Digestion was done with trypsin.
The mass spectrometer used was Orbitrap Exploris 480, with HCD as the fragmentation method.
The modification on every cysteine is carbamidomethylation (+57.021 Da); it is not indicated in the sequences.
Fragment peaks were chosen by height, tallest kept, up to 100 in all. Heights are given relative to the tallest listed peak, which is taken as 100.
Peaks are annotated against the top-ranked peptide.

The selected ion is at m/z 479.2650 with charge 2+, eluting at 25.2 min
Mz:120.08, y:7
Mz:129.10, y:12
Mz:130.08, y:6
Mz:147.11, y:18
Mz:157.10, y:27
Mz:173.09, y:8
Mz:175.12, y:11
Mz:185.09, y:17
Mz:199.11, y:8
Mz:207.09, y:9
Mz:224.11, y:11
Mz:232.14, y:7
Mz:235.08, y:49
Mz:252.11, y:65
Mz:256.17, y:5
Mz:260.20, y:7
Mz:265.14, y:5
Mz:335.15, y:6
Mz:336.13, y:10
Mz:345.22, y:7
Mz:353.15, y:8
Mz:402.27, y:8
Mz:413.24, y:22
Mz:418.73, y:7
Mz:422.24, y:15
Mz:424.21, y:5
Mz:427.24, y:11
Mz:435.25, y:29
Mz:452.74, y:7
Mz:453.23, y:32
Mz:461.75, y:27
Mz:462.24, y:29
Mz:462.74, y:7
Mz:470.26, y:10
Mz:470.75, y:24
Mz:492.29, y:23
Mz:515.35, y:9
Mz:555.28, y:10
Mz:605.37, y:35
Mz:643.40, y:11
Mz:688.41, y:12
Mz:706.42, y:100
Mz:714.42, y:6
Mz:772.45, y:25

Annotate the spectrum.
{"120.08": "imm. F", "175.12": "y1", "224.11": "a2", "232.14": "y2", "235.08": "b2-17", "252.11": "b2", "335.15": "b3-18", "336.13": "b3-17", "345.22": "y3", "353.15": "b3", "413.24": "y7-18^2", "422.24": "y7^2", "470.26": "precursor-18^2", "470.75": "precursor-17^2", "492.29": "y4", "605.37": "y5", "688.41": "y6-18", "706.42": "y6"}

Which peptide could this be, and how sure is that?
{"NHTLFLGR": "99%"}

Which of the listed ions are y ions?
y1, y2, y3, y4, y5, y6 and y7.

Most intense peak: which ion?
m/z: 706.42 | Ion: y6 | Description: the last 6 residues (TLFLGR), charge 1+

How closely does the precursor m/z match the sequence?
The calculated m/z equals 479.2669; accordingly, the error equals -3.9 ppm.

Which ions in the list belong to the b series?
b2 and b3.